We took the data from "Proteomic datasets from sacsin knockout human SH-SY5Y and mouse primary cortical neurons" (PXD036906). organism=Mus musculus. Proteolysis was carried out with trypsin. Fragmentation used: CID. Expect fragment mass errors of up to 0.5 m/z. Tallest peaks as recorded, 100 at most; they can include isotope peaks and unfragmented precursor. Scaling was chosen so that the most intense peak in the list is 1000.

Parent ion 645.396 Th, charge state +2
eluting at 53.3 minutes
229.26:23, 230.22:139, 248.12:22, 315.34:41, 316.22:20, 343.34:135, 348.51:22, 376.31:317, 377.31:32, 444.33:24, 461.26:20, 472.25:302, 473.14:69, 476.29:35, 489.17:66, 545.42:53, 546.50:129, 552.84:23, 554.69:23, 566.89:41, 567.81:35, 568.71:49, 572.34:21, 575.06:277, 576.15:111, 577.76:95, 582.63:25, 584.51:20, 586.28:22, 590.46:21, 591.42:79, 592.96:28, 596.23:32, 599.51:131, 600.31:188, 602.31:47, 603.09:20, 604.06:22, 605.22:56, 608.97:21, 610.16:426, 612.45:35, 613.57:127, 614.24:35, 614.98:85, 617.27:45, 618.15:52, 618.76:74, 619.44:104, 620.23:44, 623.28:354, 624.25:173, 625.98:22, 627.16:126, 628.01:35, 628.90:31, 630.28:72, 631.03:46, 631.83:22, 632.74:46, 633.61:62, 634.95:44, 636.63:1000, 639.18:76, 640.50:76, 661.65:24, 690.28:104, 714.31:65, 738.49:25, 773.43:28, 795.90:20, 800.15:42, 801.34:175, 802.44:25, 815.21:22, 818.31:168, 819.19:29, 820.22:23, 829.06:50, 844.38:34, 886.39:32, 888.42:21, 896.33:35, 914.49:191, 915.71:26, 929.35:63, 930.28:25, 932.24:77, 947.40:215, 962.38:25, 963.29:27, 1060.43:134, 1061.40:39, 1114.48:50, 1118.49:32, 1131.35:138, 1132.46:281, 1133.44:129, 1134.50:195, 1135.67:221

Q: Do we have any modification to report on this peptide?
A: Yes. Mods: a TMT 6/10/11-plex tag on the N-terminus and a TMT 6/10/11-plex tag on K7.

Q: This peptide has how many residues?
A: The peptide has 7 residues.

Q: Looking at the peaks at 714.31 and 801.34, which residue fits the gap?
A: The distance between the peaks is 87.03, which fits the residue mass of serine (S), 87.03.

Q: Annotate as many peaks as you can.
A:
ion	m/z
y1	376.31
y2	489.17
y4	690.28
y5	818.31
y6	947.40
b1	343.34
b2	472.25
b3	600.31
b4	714.31
b5	801.34
b6	914.49
a1	315.34
a2	444.33
a3	572.34
p-H2O²⁺	636.63
y1 13C	377.31
b2 13C	473.14
b5 13C	802.44
y5 13C	819.19

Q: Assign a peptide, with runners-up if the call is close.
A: [+229.1629]-LEQNSIK[+229.1629], highly likely

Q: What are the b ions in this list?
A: b1, b2, b3, b4, b5 and b6.

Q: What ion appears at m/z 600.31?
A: Identity of m/z 600.31: b3 - the first 3 residues (LEQ), charge 1+.

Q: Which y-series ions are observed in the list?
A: y1, y2, y4, y5 and y6.

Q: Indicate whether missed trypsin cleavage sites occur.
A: No missed cleavages.